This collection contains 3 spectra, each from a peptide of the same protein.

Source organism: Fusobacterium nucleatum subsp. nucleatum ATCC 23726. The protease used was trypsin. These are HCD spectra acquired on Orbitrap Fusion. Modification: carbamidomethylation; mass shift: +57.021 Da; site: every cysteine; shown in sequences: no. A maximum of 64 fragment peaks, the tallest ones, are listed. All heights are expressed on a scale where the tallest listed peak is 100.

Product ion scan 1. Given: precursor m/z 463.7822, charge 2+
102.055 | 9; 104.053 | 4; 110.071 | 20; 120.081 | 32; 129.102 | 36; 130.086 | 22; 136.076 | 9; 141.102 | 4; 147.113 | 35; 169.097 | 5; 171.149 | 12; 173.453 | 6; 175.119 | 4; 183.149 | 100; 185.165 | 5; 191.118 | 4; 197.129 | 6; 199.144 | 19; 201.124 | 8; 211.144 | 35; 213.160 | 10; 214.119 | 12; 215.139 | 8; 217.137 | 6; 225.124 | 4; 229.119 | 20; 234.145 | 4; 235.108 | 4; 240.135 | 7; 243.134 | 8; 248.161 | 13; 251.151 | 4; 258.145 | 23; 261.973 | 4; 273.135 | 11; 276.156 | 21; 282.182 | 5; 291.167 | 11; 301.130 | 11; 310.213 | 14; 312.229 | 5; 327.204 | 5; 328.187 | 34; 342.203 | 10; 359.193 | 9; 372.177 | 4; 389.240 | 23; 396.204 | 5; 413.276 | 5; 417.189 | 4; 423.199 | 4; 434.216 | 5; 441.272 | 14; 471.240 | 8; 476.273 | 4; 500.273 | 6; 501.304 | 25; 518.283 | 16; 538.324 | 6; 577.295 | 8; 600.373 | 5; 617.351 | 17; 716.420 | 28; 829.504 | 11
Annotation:
- y1 +K, 147.113
- y2 +E, 276.156
- y3 +I, 389.240
- y4 +E, 518.283
- y5 +V, 617.351
- y6 +V, 716.420
- y7 +I, 829.504
- b2 +PI, 211.144
- b3 +V, 310.213
- b5 +VE, 538.324
- y1-18, 129.102
- y1-17, 130.086
- y2-18, 258.145
- y4-18, 500.273
- a2, 183.149
- int. VV-28, 171.149
- int. IV-28, 185.165
- int. VV, 199.144
- int. VE-28, 201.124
- int. IV, 213.160
- int. EI-28, 215.139
- int. EI-18, 225.124
- int. VE, 229.119
- int. EI, 243.134
- int. IVV, 312.229
- int. VVE, 328.187
- int. VEI, 342.203
- int. EIE, 372.177
- int. IVVE, 441.272
- imm(E), 102.055
Candidate peptides:
1. PIVVEIEK | high

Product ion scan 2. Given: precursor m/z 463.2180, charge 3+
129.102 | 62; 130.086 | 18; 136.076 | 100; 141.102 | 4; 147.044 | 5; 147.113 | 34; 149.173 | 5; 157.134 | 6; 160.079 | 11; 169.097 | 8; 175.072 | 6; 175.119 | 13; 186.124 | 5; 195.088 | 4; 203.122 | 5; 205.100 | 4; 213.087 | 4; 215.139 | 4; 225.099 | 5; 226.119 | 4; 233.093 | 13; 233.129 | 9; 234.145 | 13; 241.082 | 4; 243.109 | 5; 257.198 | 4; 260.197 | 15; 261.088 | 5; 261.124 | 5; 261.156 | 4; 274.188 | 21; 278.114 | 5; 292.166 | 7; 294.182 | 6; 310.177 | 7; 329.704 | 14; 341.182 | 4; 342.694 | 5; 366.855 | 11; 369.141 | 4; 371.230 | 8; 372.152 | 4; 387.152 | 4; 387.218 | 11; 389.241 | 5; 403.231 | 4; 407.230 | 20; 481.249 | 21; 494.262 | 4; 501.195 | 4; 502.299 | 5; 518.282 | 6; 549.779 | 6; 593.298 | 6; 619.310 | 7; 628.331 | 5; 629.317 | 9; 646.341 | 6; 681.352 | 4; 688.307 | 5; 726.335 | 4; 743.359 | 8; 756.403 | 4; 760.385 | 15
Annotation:
- y1 +R, 175.119
- y2 +V, 274.188
- y3 +E, 403.231
- y4 +V, 502.299
- y5^2 +R, 329.704
- y6^2 +N[Deamidated], 387.218
- y8^2 +GM, 481.249
- y9^2 +H, 549.779
- y9^3, 366.855
- y10^2 +S, 593.298
- y6-17, 756.403
- a2, 175.072
Candidate peptides:
1. DSSHGMN[Deamidated]RVEVR | high

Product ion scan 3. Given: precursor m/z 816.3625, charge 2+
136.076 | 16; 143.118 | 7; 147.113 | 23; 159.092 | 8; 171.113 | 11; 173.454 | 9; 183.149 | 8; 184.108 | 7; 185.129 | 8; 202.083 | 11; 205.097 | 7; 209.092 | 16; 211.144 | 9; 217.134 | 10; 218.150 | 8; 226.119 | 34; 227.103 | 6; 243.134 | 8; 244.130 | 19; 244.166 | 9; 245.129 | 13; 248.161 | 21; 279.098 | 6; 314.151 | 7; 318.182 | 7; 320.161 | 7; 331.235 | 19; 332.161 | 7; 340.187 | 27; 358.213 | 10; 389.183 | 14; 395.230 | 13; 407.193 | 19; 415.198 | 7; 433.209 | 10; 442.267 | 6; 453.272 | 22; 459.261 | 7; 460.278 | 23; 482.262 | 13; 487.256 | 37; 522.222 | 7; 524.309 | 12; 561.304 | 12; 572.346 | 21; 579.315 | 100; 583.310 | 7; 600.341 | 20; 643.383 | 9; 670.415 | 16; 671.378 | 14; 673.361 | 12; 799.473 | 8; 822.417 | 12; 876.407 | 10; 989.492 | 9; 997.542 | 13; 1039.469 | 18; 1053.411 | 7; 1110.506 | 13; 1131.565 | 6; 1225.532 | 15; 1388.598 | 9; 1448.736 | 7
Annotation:
- y1 +K, 147.113
- y2 +T, 248.161
- y3 +F, 395.230
- y4 +S, 482.262
- y5 +P, 579.315
- y7 +GW, 822.417
- y9 +GC, 1039.469
- y10 +A, 1110.506
- y11 +D, 1225.532
- y12 +Y, 1388.598
- b2 +DK, 244.130
- b3 +Y, 407.193
- b4 +D, 522.222
- b9, 1053.411
- y5-18, 561.304
- b2-18, 226.119
- b2-17, 227.103
- b3-18, 389.183
- int. YD, 279.098
- int. PSF-18, 314.151
- int. PSF, 332.161
- int. PSFT, 433.209
- imm(Y), 136.076
- imm(W), 159.092
Candidate peptides:
1. DKYDAGCGWPSFTK | high

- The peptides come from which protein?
  Multifunctional fusion protein (msrB, D5RDT2).

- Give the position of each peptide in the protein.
  PIVVEIEK (303-310), DKYDAGCGWPSFTK (406-419), DSSHGMNRVEVR (431-442).

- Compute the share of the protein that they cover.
  The protein has 494 residues and they cover 34 of them (7%).